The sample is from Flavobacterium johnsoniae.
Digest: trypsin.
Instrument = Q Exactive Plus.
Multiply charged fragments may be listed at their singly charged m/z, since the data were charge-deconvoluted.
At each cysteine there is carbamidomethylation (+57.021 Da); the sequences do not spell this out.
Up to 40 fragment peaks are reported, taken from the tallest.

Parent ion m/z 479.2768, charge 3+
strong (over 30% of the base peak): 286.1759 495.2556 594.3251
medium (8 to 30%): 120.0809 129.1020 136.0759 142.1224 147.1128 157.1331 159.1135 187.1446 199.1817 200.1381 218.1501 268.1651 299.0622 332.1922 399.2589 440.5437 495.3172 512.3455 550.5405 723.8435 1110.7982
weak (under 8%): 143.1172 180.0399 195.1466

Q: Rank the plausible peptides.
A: ITALLSGSVVYNAK (confidence 99%)

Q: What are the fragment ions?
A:
- 594.33: y5
- 495.26: y4
- 286.18: b3
- 332.19: y3
- 268.17: b3-H2O
- 136.08: imm. Y
- 218.15: y2
- 129.10: y1-H2O
- 399.26: b4
- 147.11: y1
- 200.14: y2-H2O
- 512.35: b5
- 187.14: a2

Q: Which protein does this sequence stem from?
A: Periplasmic chaperone PpiD (SAMN05444388_101527, A0A1M6QR55), residues 253 to 266.

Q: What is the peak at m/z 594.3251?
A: The peak at m/z 594.3251 belongs to y5, i.e. the last 5 residues (VYNAK), charge 1+.

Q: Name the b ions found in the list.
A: b3, b4 and b5.